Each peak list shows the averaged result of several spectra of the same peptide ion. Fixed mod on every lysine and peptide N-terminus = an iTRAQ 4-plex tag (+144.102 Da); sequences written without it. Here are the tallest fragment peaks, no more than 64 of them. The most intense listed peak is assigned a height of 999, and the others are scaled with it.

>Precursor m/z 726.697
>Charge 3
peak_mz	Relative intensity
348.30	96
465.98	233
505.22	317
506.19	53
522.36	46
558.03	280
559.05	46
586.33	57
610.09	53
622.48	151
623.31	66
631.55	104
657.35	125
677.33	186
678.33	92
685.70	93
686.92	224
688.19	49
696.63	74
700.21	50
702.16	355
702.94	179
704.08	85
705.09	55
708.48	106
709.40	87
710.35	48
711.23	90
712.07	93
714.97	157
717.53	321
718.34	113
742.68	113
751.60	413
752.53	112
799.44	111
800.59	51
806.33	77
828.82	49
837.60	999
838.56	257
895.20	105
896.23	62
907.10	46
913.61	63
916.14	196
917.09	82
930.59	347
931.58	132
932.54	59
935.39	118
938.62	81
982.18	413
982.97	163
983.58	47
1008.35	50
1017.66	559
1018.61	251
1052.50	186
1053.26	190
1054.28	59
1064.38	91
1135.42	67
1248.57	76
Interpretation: ASSDGDEEEAIPLRSEGK
Probability correct: 0.99
Molecular formula: C84[13C]6H148N24[15N]2O36; Calculated mass: 2177.0692 Da; Intensity explained: 50%; Organism: Arabidopsis thaliana
Marked peaks: y2+ (348.30), y7+ (930.59), y7++ (465.98), y8++ (522.36), y9++ (558.03), y10++ (622.48), y11++ (686.92), y12++ (751.60), y14++ (837.60), y15++ (895.20), y16++ (938.62), y17++ (982.18), b4+ (505.22), b6+ (677.33), b7+ (806.33), b8+ (935.39), b9+ (1064.38), b10+ (1135.42), b11+ (1248.57), b16++ (916.14), y7-NH3+ (913.61), b16-H2O++ (907.10), b4+ isotope (506.19), b6+ isotope (678.33), y7+ isotope (931.58)

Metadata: Organism(s): Arabidopsis thaliana. Peptide fragmentation: CID. Expect fragment mass errors of up to 0.5 m/z.